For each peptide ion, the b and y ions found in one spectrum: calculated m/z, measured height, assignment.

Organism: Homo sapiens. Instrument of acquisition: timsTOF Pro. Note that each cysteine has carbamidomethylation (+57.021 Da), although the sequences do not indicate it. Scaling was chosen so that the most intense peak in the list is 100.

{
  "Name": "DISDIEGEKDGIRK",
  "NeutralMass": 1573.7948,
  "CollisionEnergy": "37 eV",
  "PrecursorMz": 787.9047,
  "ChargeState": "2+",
  "peak_mz": [303.21,316.15,416.30,431.18,473.32,544.26,588.35,716.44,730.33,845.48,859.37,902.51,1031.55,1102.49,1346.69],
  "int": [31,37,66,61,69,59,83,59,100,33,87,16,77,17,83],
  "assignment": ["y2","b3","y3","b4","y4","b5","y5","y6","b7","y7","b8","y8","y9","b10","y12"]
}

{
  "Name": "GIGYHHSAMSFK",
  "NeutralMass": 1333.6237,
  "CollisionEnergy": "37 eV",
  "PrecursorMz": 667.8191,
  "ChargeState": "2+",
  "peak_mz": [294.18,381.21,512.25,528.26,583.29,665.32,670.32,752.35,807.38,823.38,944.44,1041.46,1107.50],
  "int": [100,97,32,39,41,41,9,21,47,19,41,22,9],
  "assignment": ["y2","y3","y4","b5","y5","b6","y6","b7","y7","b8","y8","b10","y9"]
}

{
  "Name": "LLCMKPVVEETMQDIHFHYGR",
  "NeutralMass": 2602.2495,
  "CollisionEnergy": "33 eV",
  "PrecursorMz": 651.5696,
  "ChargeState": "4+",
  "peak_mz": [232.14,340.17,387.21,395.20,408.70,465.24,518.25,522.75,532.26,586.78,646.34,652.30,679.33,702.83,743.39,767.35,780.39,816.39,831.87,842.46,881.40,894.44,929.47,930.94,941.53,979.46,1036.50,1043.51,1044.50,1070.57,1109.03,1172.56,1199.62,1662.73],
  "int": [21,27,9,72,26,19,20,19,59,25,18,25,100,15,7,13,18,62,24,29,17,17,13,4,3,47,9,20,21,8,13,8,11,7],
  "assignment": ["y2","y5^2+","b3","y3","y6^2+","y7^2+","b4","y8^2+","y4","y9^2+","b5","y10^2+","y5","y11^2+","b6","y12^2+","b13^2+","y6","y13^2+","b7","y14^2+","b15^2+","y7","y15^2+","b8","y16^2+","b17^2+","y17^2+","y8","b9","y18^2+","y9","b10","y13"]
}

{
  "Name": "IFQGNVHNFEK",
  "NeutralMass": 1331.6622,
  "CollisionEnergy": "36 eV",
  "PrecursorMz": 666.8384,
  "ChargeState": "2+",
  "peak_mz": [261.16,276.16,389.22,423.22,446.24,537.27,560.28,659.35,674.33,773.39,796.41,887.44,910.45,944.46,1057.52,1072.52,1186.56,1219.59],
  "int": [31,25,10,13,20,72,9,24,100,8,21,39,16,79,10,10,14,5],
  "assignment": ["b2","y2","b3","y3","b4","y4","b5","b6","y5","y6","b7","y7","b8","y8","b9","y9","b10","y10"]
}

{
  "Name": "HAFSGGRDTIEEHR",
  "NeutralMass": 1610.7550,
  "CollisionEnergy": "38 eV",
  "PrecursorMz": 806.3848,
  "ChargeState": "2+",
  "peak_mz": [312.18,441.22,443.20,713.35,784.39,828.37,1171.55,1300.59],
  "int": [73,83,100,40,48,76,49,56],
  "assignment": ["y2","y3","b4","b7","y6","b8","b11","b12"]
}

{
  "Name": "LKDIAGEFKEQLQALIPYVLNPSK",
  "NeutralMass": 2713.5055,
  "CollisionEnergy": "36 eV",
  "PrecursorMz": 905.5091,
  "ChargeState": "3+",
  "peak_mz": [234.14,331.20,357.21,445.24,459.26,470.30,541.33,558.32,598.36,630.34,657.39,671.89,686.88,728.43,750.91,786.43,792.46,820.46,842.97,874.47,899.51,917.51,1030.59,1079.10,1087.60,1123.11,1135.64,1143.68,1192.66,1214.71,1237.17,1342.77,1571.84],
  "int": [12,15,12,6,26,30,13,26,20,5,29,27,22,26,41,30,33,13,47,10,42,100,14,9,15,32,19,11,20,5,22,6,5],
  "assignment": ["y2","y3","b3","y4","y8^2+","b4","b5","y5","b6","b11^2+","y6","y12^2+","b12^2+","y13^2+","b13^2+","b14^2+","y14^2+","y7","b15^2+","b8","b16^2+","y8","y9","b19^2+","y19^2+","y20^2+","b20^2+","y10","b21^2+","y11","y22^2+","y12","b14"]
}

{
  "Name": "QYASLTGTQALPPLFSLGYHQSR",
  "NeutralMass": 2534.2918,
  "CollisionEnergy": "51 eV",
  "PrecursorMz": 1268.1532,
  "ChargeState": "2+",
  "peak_mz": [292.13,363.17,390.21,527.27,664.33,690.33,747.35,822.40,947.47,950.46,1021.49,1094.54,1134.58,1207.62,1401.73],
  "int": [18,72,67,70,37,86,82,75,42,46,100,44,42,42,40],
  "assignment": ["b2","b3","y3","y4","b6","y5","y6","b8","y8","b9","b10","y9","b11","y10","y12"]
}

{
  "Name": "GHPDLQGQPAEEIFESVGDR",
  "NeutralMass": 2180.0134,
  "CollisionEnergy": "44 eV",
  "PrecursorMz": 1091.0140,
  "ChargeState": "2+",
  "peak_mz": [195.09,407.17,533.27,705.33,809.38,833.39,922.46,1001.48,1051.51,1348.64,1533.72],
  "int": [100,62,14,32,48,44,14,21,69,69,30],
  "assignment": ["b2","b4","y5","b7","y7","b8","y8","b10","y9","y12","y14"]
}

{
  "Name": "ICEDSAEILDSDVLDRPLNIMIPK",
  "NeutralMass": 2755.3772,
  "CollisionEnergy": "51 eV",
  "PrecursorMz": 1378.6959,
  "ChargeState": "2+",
  "peak_mz": [357.25,488.29,676.26,805.30,918.39,1081.66,1146.50,1196.68],
  "int": [86,55,100,36,50,66,38,17],
  "assignment": ["y3","y4","b6","b7","b8","y9","b10","y10"]
}

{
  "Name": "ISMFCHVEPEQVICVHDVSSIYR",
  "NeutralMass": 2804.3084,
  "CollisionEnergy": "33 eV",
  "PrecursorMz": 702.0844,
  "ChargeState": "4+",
  "peak_mz": [388.66,451.27,479.23,488.75,538.30,615.77,618.30,625.33,674.84,724.37,724.40,776.32,788.40,839.43,852.92,865.89,901.45,965.97,976.48,1004.43,1015.50,1075.55,1084.03,1164.05,1230.53,1235.58,1237.58],
  "int": [100,34,20,80,33,64,41,66,60,10,49,12,40,56,47,59,61,46,46,40,44,45,46,23,37,58,53],
  "assignment": ["b6^2+","y3","b4","y8^2+","y4","b10^2+","y10^2+","y5","y11^2+","y12^2+","y6","b6","y13^2+","y7","y14^2+","b14^2+","y15^2+","y16^2+","y8","b8","y17^2+","y9","y18^2+","y19^2+","b10","y10","y20^2+"]
}

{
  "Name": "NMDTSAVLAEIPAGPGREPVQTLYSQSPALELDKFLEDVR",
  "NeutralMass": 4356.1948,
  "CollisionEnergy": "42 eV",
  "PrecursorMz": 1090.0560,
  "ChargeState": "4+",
  "peak_mz": [274.19,361.12,462.17,518.26,549.20,620.23,719.30,832.39,1062.05,1145.55,1176.61,1263.66,1274.67,1558.31],
  "int": [73,63,65,44,40,65,17,38,57,86,100,17,36,16],
  "assignment": ["y2","b3","b4","y4","b5","b6","b7","b8","y18^2+","b11","y20^2+","y10","y22^2+","y28^2+"]
}